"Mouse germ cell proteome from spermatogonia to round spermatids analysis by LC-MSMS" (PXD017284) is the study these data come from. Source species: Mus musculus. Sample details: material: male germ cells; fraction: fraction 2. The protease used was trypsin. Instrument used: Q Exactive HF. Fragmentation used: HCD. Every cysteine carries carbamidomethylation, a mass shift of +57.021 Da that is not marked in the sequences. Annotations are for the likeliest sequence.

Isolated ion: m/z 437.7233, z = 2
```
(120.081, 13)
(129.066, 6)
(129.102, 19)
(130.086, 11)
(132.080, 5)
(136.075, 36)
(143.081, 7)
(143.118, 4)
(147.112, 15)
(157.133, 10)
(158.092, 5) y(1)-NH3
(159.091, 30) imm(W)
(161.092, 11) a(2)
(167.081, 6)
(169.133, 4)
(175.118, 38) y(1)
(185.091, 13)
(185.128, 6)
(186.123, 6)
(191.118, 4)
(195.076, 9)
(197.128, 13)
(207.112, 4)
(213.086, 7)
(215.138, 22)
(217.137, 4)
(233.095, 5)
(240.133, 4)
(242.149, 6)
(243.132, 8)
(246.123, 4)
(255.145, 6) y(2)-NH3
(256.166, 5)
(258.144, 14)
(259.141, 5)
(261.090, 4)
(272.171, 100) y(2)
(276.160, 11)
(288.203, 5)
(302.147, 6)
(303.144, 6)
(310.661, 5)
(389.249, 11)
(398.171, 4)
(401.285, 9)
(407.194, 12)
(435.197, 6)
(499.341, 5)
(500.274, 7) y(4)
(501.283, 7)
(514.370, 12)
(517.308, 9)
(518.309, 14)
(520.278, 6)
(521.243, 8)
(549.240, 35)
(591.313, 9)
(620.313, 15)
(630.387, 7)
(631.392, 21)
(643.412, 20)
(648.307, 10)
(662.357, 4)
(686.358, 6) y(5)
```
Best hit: TSWIDPR
Confidence in the match: 50%
Other candidates: TSWLDPR (50%)